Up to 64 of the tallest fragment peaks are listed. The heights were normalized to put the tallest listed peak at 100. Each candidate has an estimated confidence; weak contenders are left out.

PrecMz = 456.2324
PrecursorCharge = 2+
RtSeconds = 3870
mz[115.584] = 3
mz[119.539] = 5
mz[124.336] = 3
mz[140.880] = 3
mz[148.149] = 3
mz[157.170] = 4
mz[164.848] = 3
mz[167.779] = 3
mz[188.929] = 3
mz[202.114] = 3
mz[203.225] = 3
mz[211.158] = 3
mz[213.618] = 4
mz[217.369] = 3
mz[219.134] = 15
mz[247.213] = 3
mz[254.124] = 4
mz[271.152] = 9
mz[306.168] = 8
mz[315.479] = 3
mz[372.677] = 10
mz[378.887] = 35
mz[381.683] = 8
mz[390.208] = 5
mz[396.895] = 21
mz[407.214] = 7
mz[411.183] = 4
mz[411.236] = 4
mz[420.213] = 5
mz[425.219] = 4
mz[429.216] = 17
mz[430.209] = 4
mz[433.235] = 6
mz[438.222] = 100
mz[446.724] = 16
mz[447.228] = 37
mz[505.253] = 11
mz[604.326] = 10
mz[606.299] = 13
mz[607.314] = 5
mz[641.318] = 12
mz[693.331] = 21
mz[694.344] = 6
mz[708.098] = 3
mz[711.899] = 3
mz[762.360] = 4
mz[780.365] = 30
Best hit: NRFSTSSL
Reliability: confident, 99%
Modified residues: none
Calculated mass: 910.4508 Da
Precursor mass error: -0.7 ppm
Taxon: Homo sapiens
Order not shown by the fragments: N1-R2, F3-S4
Identified fragments: p-H2O++ = 447.23, b7 = 780.37, b6 = 693.33, y2 = 219.13, b5 = 606.30, y6 = 641.32, b4 = 505.25, b2 = 271.15, y3 = 306.17, b7-H2O++ = 381.68, y4 = 407.21, y7-H2O++ = 390.21, b7-H2O = 762.36, b2-NH3 = 254.12

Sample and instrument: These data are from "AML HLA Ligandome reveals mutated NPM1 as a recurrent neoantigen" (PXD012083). The sample was sourced from Homo sapiens. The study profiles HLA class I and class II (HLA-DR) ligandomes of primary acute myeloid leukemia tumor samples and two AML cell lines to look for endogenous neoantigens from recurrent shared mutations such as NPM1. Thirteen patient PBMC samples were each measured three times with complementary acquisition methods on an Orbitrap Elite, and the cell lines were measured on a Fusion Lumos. Experimental condition: material: peripheral blood mononuclear cells; clinical group: acute myeloid leukemia; extract: HLA-bound peptides (immunoprecipitation). No protease was added before measurement. Fragmentation used: CID.